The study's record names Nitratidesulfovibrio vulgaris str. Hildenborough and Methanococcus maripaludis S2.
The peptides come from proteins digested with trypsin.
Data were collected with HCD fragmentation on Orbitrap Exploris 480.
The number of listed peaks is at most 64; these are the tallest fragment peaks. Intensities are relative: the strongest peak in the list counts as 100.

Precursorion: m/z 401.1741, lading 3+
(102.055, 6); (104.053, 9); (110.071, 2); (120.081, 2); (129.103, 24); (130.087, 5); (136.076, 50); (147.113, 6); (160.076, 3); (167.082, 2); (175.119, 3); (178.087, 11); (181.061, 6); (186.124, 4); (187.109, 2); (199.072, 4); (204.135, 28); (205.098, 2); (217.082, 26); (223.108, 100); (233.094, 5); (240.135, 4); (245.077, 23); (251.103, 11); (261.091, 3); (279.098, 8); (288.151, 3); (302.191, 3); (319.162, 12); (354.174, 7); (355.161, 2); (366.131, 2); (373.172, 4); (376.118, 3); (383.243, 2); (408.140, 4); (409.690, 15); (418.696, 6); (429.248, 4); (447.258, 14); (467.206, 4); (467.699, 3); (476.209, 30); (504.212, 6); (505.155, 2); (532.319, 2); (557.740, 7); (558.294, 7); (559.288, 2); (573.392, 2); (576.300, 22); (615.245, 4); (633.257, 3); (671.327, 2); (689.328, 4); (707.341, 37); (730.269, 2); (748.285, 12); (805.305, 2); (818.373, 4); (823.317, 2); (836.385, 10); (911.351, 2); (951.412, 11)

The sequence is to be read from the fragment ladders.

Given a precursor m/z of 401.1741 and a charge of 3+, the neutral mass equals 1200.500 Da.

Take water plus a proton (19.018) as the start and read the y series from the C-terminus:
y1 147.113: +128.095 = K
y2 204.135: +57.022 = G
y3 319.162: +115.027 = D
y4 447.258: +128.096 = K
y5 576.300: +129.042 = E
y6 707.341: +131.041 = M
y7 836.385: +129.044 = E
y8 951.412: +115.027 = D
From the last y ion to the intact peptide (MH+): 250.10 = tentatively C + F, or S + Y, order unknown

b series, N-terminal end first, starting from the mass of a proton (1.007):
b2 251.103: +250.096 = tentatively C + F, or S + Y, order unknown
b3 366.131: +115.028 = D

Combined: (250.096 Da)DEMEKDGK. These steps give only the mass of each gap.

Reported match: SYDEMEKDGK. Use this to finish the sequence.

Gap 250.096 -> SY (250.095)
Calculated mass 1200.497 Da; observed 1200.500 Da.

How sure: 99%
Ions assigned: {"102.055": "immonium E", "104.053": "immonium M", "129.103": "y1-H2O+", "130.087": "y1-NH3+", "136.076": "immonium Y", "147.113": "y1+", "186.124": "y2-H2O+", "187.109": "y2-NH3+", "204.135": "y2+", "217.082": "DE-CO internal", "223.108": "a2+", "233.094": "b2-H2O+", "245.077": "DE internal", "251.103": "b2+", "261.091": "EM internal", "279.098": "YD internal", "319.162": "y3+", "354.174": "y6++", "355.161": "EKD-H2O internal", "366.131": "b3+", "373.172": "EKD internal", "376.118": "DEM internal", "408.140": "YDE internal", "409.690": "y7-H2O++", "418.696": "y7++", "429.248": "y4-H2O+", "447.258": "y4+", "467.206": "y8-H2O++", "467.699": "y8-NH3++", "476.209": "y8++", "504.212": "MEKD internal", "557.740": "y9++", "558.294": "y5-H2O+", "576.300": "y5+", "689.328": "y6-H2O+", "707.341": "y6+", "818.373": "y7-H2O+", "836.385": "y7+", "951.412": "y8+"}